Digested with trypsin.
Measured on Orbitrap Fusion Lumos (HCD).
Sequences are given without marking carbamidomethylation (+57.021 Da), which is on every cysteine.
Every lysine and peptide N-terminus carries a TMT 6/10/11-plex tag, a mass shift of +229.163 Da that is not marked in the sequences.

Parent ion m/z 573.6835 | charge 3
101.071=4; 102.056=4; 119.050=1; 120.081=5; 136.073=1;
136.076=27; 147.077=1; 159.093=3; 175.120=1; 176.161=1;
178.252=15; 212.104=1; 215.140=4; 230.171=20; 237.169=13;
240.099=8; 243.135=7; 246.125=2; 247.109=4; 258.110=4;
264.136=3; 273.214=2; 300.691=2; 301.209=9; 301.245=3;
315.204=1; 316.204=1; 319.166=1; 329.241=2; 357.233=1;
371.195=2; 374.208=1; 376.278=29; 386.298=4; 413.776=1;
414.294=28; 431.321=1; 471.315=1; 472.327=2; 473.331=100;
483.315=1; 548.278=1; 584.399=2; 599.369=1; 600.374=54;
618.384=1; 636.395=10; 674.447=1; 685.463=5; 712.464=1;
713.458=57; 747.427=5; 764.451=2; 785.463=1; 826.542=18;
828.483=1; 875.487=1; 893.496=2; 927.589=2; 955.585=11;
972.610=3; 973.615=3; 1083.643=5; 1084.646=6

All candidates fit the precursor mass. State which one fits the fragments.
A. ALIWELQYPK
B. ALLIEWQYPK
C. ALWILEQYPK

C = ALWILEQYPK.

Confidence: 0.99
Ion assignments: 376.278 [y1], 473.331 [y2], 237.169 [y2²⁺], 636.395 [y3], 764.451 [y4], 893.496 [y5], 301.209 [b1], 414.294 [b2], 600.374 [b3], 713.458 [b4], 826.542 [b5], 955.585 [b6], 1083.643 [b7], 618.384 [y3-H2O], 747.427 [y4-NH3], 875.487 [y5-H2O], 273.214 [a1], 386.298 [a2], 685.463 [a4], 927.589 [a6], 215.140 [internal LE-CO], 240.099 [internal EQ-H2O], 243.135 [internal LE], 258.110 [internal EQ], 371.195 [internal LEQ], 101.071 [immonium Q], 102.056 [immonium E], 136.076 [immonium Y], 159.093 [immonium W], 230.171 [tag ion], 1084.646 [b7 M+1]